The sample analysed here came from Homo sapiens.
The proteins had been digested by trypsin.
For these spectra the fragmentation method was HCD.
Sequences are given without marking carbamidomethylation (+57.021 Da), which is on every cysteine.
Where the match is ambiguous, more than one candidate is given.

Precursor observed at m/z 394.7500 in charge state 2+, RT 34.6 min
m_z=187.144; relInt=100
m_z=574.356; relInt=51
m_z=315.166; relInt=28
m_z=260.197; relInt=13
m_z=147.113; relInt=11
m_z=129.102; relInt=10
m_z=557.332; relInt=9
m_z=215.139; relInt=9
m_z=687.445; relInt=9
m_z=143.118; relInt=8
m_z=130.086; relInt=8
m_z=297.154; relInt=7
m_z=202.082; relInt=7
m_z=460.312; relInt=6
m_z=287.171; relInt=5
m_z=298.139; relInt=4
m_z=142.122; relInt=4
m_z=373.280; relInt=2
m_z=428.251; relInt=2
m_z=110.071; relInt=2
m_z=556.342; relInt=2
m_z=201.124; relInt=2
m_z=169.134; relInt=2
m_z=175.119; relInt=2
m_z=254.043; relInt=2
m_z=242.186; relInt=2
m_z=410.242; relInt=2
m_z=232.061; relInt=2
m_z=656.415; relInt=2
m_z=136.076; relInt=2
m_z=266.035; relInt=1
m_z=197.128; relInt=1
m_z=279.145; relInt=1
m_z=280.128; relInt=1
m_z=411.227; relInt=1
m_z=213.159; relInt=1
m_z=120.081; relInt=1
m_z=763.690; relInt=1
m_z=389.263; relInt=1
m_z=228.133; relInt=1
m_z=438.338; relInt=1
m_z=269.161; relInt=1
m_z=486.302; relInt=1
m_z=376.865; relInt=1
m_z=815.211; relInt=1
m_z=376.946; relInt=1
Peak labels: 147.11: y(1) +K, 260.20: y(2) +I, 373.28: y(3) +L, 460.31: y(4) +S, 574.36: y(5) +N, 687.45: y(6) +L, 215.14: b(2) +TL, 129.10: y(1)-18, 130.09: y(1)-17, 242.19: y(2)-18, 556.34: y(5)-18, 557.33: y(5)-17, 197.13: b(2)-18, 187.14: a(2), 201.12: int SL, 202.08: int NS, 228.13: int LN, 297.15: int LNS-18, 315.17: int LNS, 428.25: int LNSL
Best candidate: TLNSLIK
Certainty: likely
Other possibilities: TINSLIK (unlikely)
I/L variants: identical fragment masses.